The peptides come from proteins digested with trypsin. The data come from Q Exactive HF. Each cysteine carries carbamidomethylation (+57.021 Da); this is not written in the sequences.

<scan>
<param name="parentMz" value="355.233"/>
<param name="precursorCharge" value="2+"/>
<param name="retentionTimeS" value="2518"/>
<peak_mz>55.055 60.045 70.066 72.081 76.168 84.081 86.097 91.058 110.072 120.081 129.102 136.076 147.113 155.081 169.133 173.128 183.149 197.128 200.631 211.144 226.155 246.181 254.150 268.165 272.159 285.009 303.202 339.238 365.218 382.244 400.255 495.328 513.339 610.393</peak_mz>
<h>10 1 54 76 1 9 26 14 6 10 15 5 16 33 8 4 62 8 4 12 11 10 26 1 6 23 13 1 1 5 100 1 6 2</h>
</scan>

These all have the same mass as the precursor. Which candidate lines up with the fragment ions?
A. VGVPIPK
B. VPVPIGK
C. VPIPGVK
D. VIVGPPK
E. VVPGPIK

Option C: VPIPGVK. In terms of matched b and y ions, the counts are 2 for A, 4 for B, 8 for C, 2 for D and 2 for E.

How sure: firm, 99%
Peak assignments: [(70.066, "immonium P"), (72.081, "immonium V"), (84.081, "immonium K-NH3"), (86.097, "immonium L/I"), (129.102, "y1-H2O"), (147.113, "y1"), (155.081, "internal PG"), (169.133, "a2"), (183.149, "internal PI-CO"), (197.128, "b2"), (200.631, "y4++"), (211.144, "internal PI"), (246.181, "y2"), (254.150, "internal PGV"), (268.165, "internal IPG"), (303.202, "y3"), (365.218, "internal PIPG"), (382.244, "y4-H2O"), (400.255, "y4"), (513.339, "y5"), (610.393, "y6")]